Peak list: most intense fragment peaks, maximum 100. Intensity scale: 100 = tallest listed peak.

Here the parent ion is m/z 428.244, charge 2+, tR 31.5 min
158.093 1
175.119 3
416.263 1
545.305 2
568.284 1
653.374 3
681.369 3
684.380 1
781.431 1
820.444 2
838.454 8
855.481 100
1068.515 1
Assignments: {"y1 +R": 175.12, "y4 +AGL": 416.26, "y5 +E": 545.31, "b6": 568.28, "b7 +L": 681.37, "y1-NH3": 158.09, "y6-NH3": 684.38, "y7-NH3": 781.43, "a7": 653.37, "precursor": 855.48}
ID: GPREAGLR
Assignment confidence: highly likely
Modifications: none | Molecular formula: C35H62N14O11 | Monoisotopic mass: 854.4722 Da | Share of listed intensity explained: 92% | Protein: Vacuolar ATPase assembly protein VMA22 (VMA22, Q96NT0) | Position in protein: 95-102 | Taxon: Homo sapiens | Order taken from the database: G1-R3, A5-G6

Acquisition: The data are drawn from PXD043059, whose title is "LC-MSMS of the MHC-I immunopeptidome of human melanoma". The sample was sourced from Homo sapiens. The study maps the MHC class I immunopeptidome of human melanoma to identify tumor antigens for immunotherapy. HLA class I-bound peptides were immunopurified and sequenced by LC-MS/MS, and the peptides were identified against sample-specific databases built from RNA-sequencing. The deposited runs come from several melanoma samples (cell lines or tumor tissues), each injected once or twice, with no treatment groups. Experimental condition: extract: MHC class I immunoprecipitated peptides. Digestion enzyme: none used. Measurements were performed with orbitrap as the instrument.